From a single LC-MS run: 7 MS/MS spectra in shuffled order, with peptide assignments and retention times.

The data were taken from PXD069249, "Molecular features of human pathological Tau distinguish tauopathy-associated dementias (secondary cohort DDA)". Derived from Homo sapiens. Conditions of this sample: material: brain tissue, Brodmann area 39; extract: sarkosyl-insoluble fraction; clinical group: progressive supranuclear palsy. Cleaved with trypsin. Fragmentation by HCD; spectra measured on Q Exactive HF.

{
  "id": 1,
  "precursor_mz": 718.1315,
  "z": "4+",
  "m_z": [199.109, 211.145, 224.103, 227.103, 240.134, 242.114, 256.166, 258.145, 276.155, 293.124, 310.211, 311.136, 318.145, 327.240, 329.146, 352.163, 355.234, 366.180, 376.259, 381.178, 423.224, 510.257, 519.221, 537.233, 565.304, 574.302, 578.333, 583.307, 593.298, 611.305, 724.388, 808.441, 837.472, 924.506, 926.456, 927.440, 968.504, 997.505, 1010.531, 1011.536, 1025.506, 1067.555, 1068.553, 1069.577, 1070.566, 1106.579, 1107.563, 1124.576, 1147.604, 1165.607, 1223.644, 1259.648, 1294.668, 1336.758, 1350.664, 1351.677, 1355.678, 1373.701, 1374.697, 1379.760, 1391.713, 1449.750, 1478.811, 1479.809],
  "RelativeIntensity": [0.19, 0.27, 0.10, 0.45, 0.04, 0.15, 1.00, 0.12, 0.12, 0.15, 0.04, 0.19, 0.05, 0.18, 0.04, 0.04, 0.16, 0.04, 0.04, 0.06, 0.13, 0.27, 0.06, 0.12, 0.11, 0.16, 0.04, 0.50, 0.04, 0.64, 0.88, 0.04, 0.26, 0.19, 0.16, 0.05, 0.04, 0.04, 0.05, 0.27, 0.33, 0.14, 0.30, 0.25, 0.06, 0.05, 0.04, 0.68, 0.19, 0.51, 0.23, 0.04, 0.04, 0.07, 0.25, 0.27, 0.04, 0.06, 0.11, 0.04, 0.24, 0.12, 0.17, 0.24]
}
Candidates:
* AALVGGTTMIIDHVVPEPGSSLLTSFEK [very strong]
Ion assignments:
* 256.166 = b(3)
* 724.388 = y(6)
* 611.305 = y(5)
* 1165.607 = y(11)
* 583.307 = y(11)²⁺
* 227.103 = internal PE
* 1068.553 = y(10)
* 1011.536 = y(9)
* 510.257 = y(4)
* 837.472 = y(7)
* 1479.809 = b(15)+i
* 1391.713 = y(13)
* 1147.604 = y(11)-H2O
* 924.506 = y(8)
* 199.109 = internal PE-CO
* 327.240 = a(4)
* 1478.811 = b(15)
* 574.302 = y(11)-H2O²⁺
* 355.234 = b(4)
* 242.114 = internal PGS
* 423.224 = y(3)
* 276.155 = y(2)
* 258.145 = y(2)-H2O
* 224.103 = internal PGS-H2O
* 1373.701 = y(13)-H2O
* 381.178 = internal PEPG
* 352.163 = internal DHV
* 366.180 = internal IDH
* 329.146 = internal PGSS
* 593.298 = y(5)-H2O
Retention time: 106.8 min

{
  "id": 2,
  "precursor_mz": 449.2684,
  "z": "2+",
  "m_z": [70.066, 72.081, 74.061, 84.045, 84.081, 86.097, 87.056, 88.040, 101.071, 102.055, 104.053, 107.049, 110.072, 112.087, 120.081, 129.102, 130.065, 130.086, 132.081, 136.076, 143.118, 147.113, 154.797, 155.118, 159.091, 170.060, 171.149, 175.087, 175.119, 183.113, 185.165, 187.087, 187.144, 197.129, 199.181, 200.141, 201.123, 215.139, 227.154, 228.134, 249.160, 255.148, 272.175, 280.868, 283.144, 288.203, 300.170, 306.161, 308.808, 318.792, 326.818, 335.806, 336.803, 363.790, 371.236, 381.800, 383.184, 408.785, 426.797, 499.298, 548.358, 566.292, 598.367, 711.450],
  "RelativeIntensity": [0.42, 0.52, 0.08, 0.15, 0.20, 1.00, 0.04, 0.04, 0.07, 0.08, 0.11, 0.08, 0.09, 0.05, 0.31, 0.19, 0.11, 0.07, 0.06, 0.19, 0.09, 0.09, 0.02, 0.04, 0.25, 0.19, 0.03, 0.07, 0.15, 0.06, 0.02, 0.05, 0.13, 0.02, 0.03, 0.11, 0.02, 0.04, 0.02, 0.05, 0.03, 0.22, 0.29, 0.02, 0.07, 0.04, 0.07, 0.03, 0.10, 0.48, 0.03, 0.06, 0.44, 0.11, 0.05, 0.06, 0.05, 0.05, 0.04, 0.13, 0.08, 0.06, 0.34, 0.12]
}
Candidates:
* WLVQVPR [very strong]
Ion assignments:
* 86.097 = immonium L/I
* 72.081 = immonium V
* 70.066 = immonium P
* 598.367 = y(5)
* 272.175 = y(2)
* 159.091 = immonium W
* 255.148 = y(2)-NH3
* 175.119 = y(1)
* 84.045 = immonium Q-NH3
* 499.298 = y(4)
* 711.450 = y(6)
* 300.170 = b(2)
* 101.071 = immonium Q
* 228.134 = internal VQ
* 371.236 = y(3)
* 112.087 = immonium R-NH3
* 197.129 = internal VP
Retention time: 36.0 min

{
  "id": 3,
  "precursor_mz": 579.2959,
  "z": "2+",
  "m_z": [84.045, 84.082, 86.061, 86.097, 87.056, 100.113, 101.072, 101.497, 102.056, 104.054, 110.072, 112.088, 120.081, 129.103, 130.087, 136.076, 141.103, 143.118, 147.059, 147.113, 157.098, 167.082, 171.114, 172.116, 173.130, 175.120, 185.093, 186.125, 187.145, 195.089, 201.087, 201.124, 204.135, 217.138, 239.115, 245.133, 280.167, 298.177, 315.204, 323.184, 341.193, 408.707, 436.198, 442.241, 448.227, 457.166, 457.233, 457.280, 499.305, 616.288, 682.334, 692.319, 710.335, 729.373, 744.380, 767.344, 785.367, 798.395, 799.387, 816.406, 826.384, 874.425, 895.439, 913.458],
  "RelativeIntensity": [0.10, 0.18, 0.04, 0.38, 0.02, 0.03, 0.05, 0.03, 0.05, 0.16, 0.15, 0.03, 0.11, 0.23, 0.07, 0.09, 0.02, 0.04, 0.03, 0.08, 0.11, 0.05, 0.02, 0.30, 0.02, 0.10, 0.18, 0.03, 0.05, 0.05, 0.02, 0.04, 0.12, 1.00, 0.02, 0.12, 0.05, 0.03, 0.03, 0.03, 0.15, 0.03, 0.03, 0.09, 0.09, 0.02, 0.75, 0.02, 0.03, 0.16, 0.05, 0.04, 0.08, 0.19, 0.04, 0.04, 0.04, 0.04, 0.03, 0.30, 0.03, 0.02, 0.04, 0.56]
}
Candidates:
* MIPSLC[Propionamide]THGK [very strong]
Ion assignments:
* 217.138 = a(2)
* 457.233 = y(8)²⁺
* 913.458 = y(8)
* 86.097 = immonium L/I
* 816.406 = y(7)
* 129.103 = y(1)-H2O
* 729.373 = y(6)
* 185.093 = internal PS
* 84.082 = immonium K-NH3
* 616.288 = y(5)
* 104.054 = immonium M
* 341.193 = y(3)
* 110.072 = immonium H
* 204.135 = y(2)
* 245.133 = b(2)
* 157.098 = internal PS-CO
* 442.241 = y(4)
* 448.227 = y(8)-H2O²⁺
* 147.113 = y(1)
* 710.335 = internal PSLC[Propionamide]TH
* 130.087 = y(1)-NH3
* 195.089 = internal HG
* 167.082 = internal PS-H2O
* 280.167 = internal IPS-H2O
* 798.395 = y(7)-H2O
* 201.124 = internal SL
* 298.177 = internal IPS
* 408.707 = y(7)²⁺
* 799.387 = b(7)-H2O
* 323.184 = y(3)-H2O
* 186.125 = y(2)-H2O
* 239.115 = internal TH
* 173.130 = internal SL-CO
Retention time: 10.0 min

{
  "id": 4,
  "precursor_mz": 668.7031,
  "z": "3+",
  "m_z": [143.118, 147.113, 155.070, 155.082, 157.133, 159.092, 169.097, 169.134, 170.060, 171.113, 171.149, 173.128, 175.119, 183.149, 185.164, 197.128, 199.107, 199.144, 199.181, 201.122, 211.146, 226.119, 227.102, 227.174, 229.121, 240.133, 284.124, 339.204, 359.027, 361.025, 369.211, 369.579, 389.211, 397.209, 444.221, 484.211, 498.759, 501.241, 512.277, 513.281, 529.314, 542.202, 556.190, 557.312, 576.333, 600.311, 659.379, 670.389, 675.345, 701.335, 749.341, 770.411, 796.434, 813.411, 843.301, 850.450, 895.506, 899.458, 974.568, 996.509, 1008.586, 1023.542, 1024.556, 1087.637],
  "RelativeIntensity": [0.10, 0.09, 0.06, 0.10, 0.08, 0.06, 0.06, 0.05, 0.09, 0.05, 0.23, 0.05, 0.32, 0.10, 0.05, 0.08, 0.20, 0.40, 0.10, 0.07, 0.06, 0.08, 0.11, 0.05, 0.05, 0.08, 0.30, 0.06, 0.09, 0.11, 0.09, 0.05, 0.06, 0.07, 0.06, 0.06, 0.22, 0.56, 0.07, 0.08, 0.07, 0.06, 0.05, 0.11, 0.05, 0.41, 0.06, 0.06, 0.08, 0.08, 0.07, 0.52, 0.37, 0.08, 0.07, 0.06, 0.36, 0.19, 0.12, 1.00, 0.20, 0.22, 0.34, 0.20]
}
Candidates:
* APAVPVGFGVIPEGLVGPGDR [very strong]
Ion assignments:
* 996.509 = y(10)
* 501.241 = y(5)
* 770.411 = y(8)
* 600.311 = y(6)
* 796.434 = b(9)
* 895.506 = b(10)
* 175.119 = y(1)
* 284.124 = internal PEG
* 498.759 = y(10)²⁺
* 1008.586 = b(11)
* 1087.637 = b(12)-H2O
* 199.107 = internal PE-CO
* 899.458 = y(9)
* 557.312 = internal PVGFGV
* 227.102 = internal PE
* 183.149 = internal IP-CO
* 143.118 = internal AV-CO
* 155.082 = internal GP
* 240.133 = b(3)
* 197.128 = internal VP
* 397.209 = internal IPEG
* 339.204 = b(4)
* 211.146 = internal IP
* 169.097 = b(2)
* 444.221 = y(4)
* 484.211 = y(5)-NH3
* 171.113 = internal AV
* 169.134 = internal VP-CO
Retention time: 88.2 min

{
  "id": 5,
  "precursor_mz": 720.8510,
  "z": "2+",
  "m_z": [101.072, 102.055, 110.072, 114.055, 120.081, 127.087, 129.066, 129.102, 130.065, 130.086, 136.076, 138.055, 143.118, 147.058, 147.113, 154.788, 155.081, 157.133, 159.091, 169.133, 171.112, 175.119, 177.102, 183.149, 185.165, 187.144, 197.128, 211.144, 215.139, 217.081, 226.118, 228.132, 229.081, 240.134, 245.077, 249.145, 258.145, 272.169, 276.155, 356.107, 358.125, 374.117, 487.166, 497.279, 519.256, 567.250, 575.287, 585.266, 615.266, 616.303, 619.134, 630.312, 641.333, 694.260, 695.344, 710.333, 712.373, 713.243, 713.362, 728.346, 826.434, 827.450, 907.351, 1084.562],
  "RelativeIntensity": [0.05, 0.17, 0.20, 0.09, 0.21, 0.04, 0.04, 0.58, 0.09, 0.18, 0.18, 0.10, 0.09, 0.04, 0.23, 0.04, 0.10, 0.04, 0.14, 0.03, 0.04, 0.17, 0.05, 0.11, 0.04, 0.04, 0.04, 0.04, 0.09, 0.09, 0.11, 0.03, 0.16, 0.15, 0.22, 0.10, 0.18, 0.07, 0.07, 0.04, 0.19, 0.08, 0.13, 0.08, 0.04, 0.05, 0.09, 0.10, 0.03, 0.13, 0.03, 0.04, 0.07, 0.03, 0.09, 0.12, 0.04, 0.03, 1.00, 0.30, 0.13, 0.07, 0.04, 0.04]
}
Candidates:
* [Acetyl]-ADEEKLPPGWEK [very strong]
Ion assignments:
* 713.362 = y(6)
* 129.102 = y(1)-H2O
* 728.346 = b(6)
* 147.113 = y(1)
* 245.077 = internal DE
* 358.125 = b(3)
* 130.086 = y(1)-NH3
* 258.145 = y(2)-H2O
* 102.055 = immonium E
* 229.081 = b(2)
* 159.091 = immonium W
* 616.303 = y(5)
* 487.166 = b(4)
* 710.333 = b(6)-H2O
* 183.149 = internal LP-CO
* 155.081 = internal PG
* 114.055 = b(1)
* 695.344 = y(6)-H2O
* 217.081 = internal DE-CO
* 374.117 = internal DEE
* 276.155 = y(2)
* 127.087 = internal PG-CO
* 356.107 = internal DEE-H2O
* 211.144 = internal LP
* 519.256 = y(4)
* 615.266 = b(5)
Retention time: 26.3 min

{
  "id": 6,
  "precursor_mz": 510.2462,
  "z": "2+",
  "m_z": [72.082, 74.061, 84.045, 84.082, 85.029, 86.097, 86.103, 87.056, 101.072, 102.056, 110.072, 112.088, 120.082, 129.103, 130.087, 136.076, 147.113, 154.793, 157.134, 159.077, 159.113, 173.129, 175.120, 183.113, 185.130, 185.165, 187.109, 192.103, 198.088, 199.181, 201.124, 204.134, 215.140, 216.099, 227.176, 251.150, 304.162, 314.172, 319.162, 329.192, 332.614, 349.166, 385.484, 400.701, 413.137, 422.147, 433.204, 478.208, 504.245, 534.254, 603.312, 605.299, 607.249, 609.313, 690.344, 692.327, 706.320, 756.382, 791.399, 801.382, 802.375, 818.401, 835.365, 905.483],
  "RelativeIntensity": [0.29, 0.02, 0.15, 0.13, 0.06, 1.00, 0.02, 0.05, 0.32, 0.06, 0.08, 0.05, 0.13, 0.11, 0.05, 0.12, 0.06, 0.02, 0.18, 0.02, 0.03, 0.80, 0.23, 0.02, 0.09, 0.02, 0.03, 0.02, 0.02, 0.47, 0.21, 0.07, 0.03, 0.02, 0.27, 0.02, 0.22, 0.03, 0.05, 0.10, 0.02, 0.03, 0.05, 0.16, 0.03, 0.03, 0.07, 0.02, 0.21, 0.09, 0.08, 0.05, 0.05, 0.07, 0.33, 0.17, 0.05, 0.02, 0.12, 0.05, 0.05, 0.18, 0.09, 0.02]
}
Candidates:
* ALEVEEC[Propionamide]R [very strong]
Ion assignments:
* 86.097 = immonium L/I
* 72.082 = immonium V
* 175.120 = y(1)
* 157.134 = a(2)
* 84.045 = immonium E-H2O
* 185.130 = b(2)
* 835.365 = y(6)
* 102.056 = immonium E
* 112.088 = immonium R-NH3
* 706.320 = y(5)
* 607.249 = y(4)
* 314.172 = b(3)
* 349.166 = y(2)
* 478.208 = y(3)
Retention time: 8.6 min

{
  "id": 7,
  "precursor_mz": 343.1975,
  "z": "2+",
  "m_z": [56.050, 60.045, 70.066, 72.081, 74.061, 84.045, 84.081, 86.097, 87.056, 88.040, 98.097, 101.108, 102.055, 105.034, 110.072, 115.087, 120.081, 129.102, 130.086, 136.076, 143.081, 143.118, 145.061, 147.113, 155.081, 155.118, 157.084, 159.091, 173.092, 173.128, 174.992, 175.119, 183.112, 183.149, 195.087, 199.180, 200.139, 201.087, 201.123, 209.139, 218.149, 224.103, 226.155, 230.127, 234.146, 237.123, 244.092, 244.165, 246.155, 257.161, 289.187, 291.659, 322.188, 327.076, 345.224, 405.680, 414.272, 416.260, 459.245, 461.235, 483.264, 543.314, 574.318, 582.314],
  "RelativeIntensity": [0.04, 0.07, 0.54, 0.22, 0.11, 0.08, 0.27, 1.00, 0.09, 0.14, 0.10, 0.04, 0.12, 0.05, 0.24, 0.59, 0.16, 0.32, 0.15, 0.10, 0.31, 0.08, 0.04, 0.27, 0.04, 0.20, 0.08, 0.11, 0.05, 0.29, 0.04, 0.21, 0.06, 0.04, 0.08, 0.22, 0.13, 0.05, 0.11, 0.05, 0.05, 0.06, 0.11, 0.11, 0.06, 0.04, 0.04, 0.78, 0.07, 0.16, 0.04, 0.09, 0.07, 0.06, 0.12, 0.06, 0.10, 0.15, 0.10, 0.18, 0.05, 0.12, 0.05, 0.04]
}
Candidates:
* AAEGIPK [strong]
Ion assignments:
* 86.097 = immonium L/I
* 244.165 = y(2)
* 115.087 = a(2)
* 70.066 = immonium P
* 129.102 = y(1)-H2O
* 143.081 = b(2)
* 84.081 = immonium K-NH3
* 147.113 = y(1)
* 130.086 = y(1)-NH3
* 102.055 = immonium E
* 543.314 = y(5)
* 226.155 = y(2)-H2O
* 414.272 = y(4)
* 84.045 = immonium E-H2O
* 173.092 = internal AE-CO
* 201.087 = internal AE
* 101.108 = immonium K
Retention time: 6.0 min